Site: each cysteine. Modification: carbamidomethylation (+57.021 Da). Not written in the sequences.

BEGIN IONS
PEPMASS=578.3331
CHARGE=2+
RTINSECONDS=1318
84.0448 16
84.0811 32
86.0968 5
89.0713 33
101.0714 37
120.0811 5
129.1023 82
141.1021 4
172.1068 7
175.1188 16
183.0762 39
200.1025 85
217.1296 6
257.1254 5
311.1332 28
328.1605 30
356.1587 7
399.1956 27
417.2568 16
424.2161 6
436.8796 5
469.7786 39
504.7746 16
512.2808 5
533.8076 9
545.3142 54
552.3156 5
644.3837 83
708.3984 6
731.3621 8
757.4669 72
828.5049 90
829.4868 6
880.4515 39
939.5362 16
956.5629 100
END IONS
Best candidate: AQQALVQK[GG]R (confident, 99%)
Modified residues: a diglycine remnant of ubiquitin on K8
Theoretical neutral mass: 1154.6520 Da
Precursor error: -0.3 ppm
Species: Mus musculus
Neutral mass: 1154.652 Da
Residues the ladder does not order: A1-Q2
Labelled peaks:
mz,ion
84.0448,imm Q-17
86.0968,imm L/I
101.0714,imm Q
172.1068,a2
175.1188,y1
183.0762,b2-17
200.1025,b2
257.1254,internal QQ
311.1332,b3-17
328.1605,b3
399.1956,b4
417.2568,y2
512.2808,b5
545.3142,y3
644.3837,y4
757.4669,y5
828.5049,y6
939.5362,y7-17
956.5629,y7

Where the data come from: Biological source: Mus musculus. Sample conditions: material: macrophages; treatment: lipopolysaccharide; extract: K-ε-GG ubiquitin remnant peptide enrichment. For digestion, trypsin was used. Instrument: Q Exactive (fragmentation by HCD).